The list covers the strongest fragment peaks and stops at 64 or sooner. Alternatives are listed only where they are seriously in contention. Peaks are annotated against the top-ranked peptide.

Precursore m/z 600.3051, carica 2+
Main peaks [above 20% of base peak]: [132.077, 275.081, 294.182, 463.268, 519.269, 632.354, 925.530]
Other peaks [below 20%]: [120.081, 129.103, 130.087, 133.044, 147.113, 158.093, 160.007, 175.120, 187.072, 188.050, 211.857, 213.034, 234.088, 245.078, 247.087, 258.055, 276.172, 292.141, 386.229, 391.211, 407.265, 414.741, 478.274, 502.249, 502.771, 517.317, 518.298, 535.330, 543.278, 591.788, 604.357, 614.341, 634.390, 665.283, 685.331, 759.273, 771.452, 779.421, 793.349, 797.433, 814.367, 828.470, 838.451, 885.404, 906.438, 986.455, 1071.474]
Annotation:
120.081 → imm F
129.103 → y1-H2O
130.087 → y1-NH3
133.044 → imm C(cam)
147.113 → y1
247.087 → a2
258.055 → b2-NH3
275.081 → b2
276.172 → y2-H2O
292.141 → internal PGH
294.182 → y2
386.229 → y6²⁺
391.211 → internal PGHV
407.265 → y3
414.741 → y7²⁺
463.268 → y8²⁺
478.274 → internal HVQI
517.317 → y4-H2O
518.298 → y4-NH3
519.269 → internal PGHVQ
535.330 → y4
543.278 → y9²⁺
591.788 → prec-NH3²⁺
632.354 → internal PGHVQI
634.390 → y5
665.283 → b6
771.452 → y6
793.349 → b7
828.470 → y7
906.438 → b8
925.530 → y8
Suggested sequence: NC[+57.0215]PGHVQIFK
Assignment confidence: almost certain
PTMs: carbamidomethylation on C2 | Error: +3.3 ppm | Bonds covered: 9 of 9 | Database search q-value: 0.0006 | Protein match: Threonine--tRNA ligase (thrS, Q57D65) | Taxon: Brucella abortus | Residues the ladder does not order: none

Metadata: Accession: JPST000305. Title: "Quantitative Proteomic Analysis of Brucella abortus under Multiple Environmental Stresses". The sample analysed here came from Brucella abortus. Sample conditions: strain: 104-M; material: cells. Digestion was done with trypsin. Spectra from Q Exactive.